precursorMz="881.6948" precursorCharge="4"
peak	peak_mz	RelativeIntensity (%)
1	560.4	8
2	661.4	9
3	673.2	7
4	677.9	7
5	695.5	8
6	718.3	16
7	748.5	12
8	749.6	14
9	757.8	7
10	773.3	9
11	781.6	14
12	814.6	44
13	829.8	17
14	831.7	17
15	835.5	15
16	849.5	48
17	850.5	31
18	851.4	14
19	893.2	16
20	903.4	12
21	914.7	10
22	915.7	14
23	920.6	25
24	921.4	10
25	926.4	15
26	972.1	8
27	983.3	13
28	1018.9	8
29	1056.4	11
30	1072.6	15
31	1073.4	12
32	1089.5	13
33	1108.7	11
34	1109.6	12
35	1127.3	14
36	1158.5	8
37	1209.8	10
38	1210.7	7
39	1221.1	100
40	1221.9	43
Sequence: IKVPEQIKPSVSQPQPAN[+0.9840]SNNGTSTATSTNNNAK
Probability: 20%
Alternative assignments: IKVPEQIKPSVSQ[+0.9840]PQPANSNNGTSTATSTNNNAK (confidence 20%); IKVPEQIKPSVSQPQPANSNN[+0.9840]GTSTATSTNNNAK (confidence 15%); IKVPEQIKPSVSQPQPANSN[+0.9840]NGTSTATSTNNNAK (confidence 10%)
The doubt is over which residue is modified.
Measured neutral mass: 3522.750 Da
Identified fragments (best match): y5 = 560.4 | y6 = 661.4 | b6 = 695.5 | b13++ = 718.3 | y7 = 748.5 | b24+++ = 835.5 | y8 = 849.5 | y8 isotope = 850.5 | b17++ = 914.7 | y9 = 920.6 | y9 isotope = 921.4 | b27+++ = 926.4 | b18++ = 972.1 | b20++ = 1072.6 | y11 = 1108.7 | y22++ = 1109.6 | b22++ = 1158.5 | y12 = 1209.8 | y12 isotope = 1210.7

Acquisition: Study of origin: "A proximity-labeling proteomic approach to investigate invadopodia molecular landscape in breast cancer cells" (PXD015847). The sample was prepared from Homo sapiens. Sample conditions: strain: MDA-MB-231; material: cells; extract: avidin pulldown of biotinylated proteins. The protease here was trypsin. The mass spectrometer used for acquisition was LTQ Orbitrap Velos. Fragment m/z values are accurate only to about 0.5.